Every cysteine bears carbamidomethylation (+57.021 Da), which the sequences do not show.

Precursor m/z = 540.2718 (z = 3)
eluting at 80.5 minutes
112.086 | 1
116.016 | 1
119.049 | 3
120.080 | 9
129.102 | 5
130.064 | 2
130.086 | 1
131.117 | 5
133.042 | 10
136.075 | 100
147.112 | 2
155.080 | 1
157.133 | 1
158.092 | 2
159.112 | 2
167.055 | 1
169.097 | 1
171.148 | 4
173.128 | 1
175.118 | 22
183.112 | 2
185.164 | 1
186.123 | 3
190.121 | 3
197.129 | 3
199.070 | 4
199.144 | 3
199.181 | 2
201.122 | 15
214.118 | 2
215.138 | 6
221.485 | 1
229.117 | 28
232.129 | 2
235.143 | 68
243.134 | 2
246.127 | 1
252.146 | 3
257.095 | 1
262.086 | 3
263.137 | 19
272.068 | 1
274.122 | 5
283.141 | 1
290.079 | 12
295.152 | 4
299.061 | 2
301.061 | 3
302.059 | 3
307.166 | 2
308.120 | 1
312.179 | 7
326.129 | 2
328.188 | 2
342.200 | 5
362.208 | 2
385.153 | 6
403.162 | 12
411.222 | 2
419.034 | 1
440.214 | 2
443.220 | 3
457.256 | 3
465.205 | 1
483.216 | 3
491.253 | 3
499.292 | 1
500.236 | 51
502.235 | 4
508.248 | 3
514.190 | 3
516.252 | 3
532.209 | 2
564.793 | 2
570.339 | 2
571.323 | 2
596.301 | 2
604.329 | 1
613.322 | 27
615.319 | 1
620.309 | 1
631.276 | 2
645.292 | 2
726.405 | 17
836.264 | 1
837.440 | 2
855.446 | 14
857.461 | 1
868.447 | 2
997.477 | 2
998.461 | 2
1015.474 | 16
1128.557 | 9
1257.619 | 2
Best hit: YVVELCELIGMHR - very high
Modified residues: only the fixed ones
Monoisotopic mass: 1617.8007 Da
Backbone bonds with an ion: 11 of 12
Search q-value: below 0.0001
Observed mass: 1617.794 Da
Peak identities: 112.086 immonium R-NH3 | 133.042 immonium C(cam) | 136.075 immonium Y | 158.092 y1-NH3 | 171.148 int. VV-CO | 175.118 y1 | 199.144 int. VV | 201.122 int. VE-CO | 215.138 int. EL-CO | 229.117 int. VE | 235.143 a2 | 243.134 int. EL | 246.127 int. LC-CO | 262.086 int. CE-CO | 263.137 b2 | 272.068 int. CE-H2O | 274.122 int. LC | 290.079 int. CE | 295.152 y2-NH3 | 307.166 y5++ | 312.179 y2 | 326.129 int. GMH | 328.188 int. VVE | 342.200 int. VEL | 362.208 b3 | 385.153 int. ELC-H2O | 403.162 int. ELC | 443.220 y3 | 483.216 y4-NH3 | 491.253 b4 | 500.236 y4 | 502.235 int. VELC | 508.248 y8++ | 532.209 int. ELCE | 564.793 y9++ | 596.301 y5-NH3 | 604.329 b5 | 613.322 y5 | 620.309 y10-H2O++ | 726.405 y6 | 837.440 y7-H2O | 855.446 y7 | 997.477 y8-H2O | 998.461 y8-NH3 | 1015.474 y8 | 1128.557 y9 | 1257.619 y10

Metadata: Species sampled: Nitrospira moscoviensis. Conditions of this sample: run type: fraction series; strain: M-1; genome: NZ_CP011801.1; material: cells; medium: NOB mineral salts medium with nitrite; setting: membrane bioreactor, steady state; extract: soluble protein fraction, high pH reversed-phase fractionated; fraction: high pH fraction 6. Digestion enzyme: trypsin. Spectra from Q Exactive.